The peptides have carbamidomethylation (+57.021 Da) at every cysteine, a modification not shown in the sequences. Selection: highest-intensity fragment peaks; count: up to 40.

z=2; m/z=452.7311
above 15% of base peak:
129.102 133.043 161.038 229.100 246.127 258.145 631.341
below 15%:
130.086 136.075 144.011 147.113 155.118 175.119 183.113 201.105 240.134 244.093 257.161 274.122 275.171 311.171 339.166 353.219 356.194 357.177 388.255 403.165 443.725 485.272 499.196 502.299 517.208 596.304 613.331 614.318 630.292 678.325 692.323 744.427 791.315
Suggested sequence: CIAGDLQK (99%)
Formula: C37H65N11O13S
From protein: Pericentrin (PCNT, O95613)
Protein positions: 2576-2583
Species: Homo sapiens
Neutral mass: 903.448 Da
Identified fragments: 129.102: y1-H2O; 130.086: y1-NH3; 133.043: a1; 147.113: y1; 244.093: internal AGD; 246.127: a2; 257.161: y2-H2O; 258.145: y2-NH3; 274.122: b2; 275.171: y2; 357.177: internal DLQ; 388.255: y3; 443.725: precursor-H2O++; 485.272: y4-H2O; 499.196: b5-H2O; 517.208: b5; 613.331: y6-H2O; 614.318: y6-NH3; 630.292: b6; 631.341: y6; 744.427: y7

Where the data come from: The study covers Homo sapiens and Mus musculus. The proteins were cleaved with trypsin. Recorded on Orbitrap Exploris 480.